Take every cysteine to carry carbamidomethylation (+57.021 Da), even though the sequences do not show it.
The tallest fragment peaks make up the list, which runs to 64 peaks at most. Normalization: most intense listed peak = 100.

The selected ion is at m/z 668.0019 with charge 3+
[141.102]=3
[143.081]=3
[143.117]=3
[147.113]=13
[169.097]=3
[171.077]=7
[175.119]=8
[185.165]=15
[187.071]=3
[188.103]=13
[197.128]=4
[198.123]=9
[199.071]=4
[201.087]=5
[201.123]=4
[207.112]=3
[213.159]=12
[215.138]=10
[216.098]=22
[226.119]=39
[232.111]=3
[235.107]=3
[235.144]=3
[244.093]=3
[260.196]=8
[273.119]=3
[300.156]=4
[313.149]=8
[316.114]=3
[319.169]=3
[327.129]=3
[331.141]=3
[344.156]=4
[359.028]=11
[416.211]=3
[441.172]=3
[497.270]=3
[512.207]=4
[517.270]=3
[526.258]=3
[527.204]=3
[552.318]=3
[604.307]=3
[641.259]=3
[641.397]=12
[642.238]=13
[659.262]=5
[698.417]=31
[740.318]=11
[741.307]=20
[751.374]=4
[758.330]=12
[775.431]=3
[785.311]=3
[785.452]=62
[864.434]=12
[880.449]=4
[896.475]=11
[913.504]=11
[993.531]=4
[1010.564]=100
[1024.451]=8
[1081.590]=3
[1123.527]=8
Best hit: NTGADAEVYAPQSGPNGLIK
Conf.: near certain
Elemental formula: C86H136N24O31
Calculated mass: 2000.9803 Da
Precursor error: +1.8 ppm
Intensity explained: 76%
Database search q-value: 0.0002
Order not shown by the fragments: N1-T2, D5-E7, P15-L18
Peaks accounted for:
y10 1010.56
y8 785.45
PQ internal 226.12
y7 698.42
b2 216.10
b8-NH3 741.31
b7-NH3 642.24
y1 147.11
a2 188.10
y6 641.40
b8 758.33
y9-NH3 896.48
y9 913.50
b8-H2O 740.32
PQ-CO internal 198.12
PQS internal 313.15
y2 260.20
b7 659.26
AE internal 201.09
b2-NH3 199.07
y10-NH3 993.53
b4 344.16
AEV internal 300.16
b6-H2O 512.21
YA-CO internal 207.11
YA internal 235.11
b4-NH3 327.13
y11 1081.59
AP internal 169.10
AD internal 187.07
b3 273.12
b7-H2O 641.26
DAE internal 316.11
AP-CO internal 141.10
GAD internal 244.09
b5-H2O 441.17
y10-NH3 2+ 497.27

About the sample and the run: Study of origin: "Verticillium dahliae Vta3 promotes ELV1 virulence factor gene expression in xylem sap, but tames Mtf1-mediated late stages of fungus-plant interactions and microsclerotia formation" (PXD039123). The sample was prepared from Verticillium dahliae JR2. Recorded for this sample: strain: JR2; material: mycelium; medium: potato dextrose medium; time: 5 days growth; extract: GFP-Trap pull-down eluate. Digestion protease: trypsin. Instrument for these spectra: Q Exactive HF. The software merged each recognised isotope cluster into one peak at charge 1.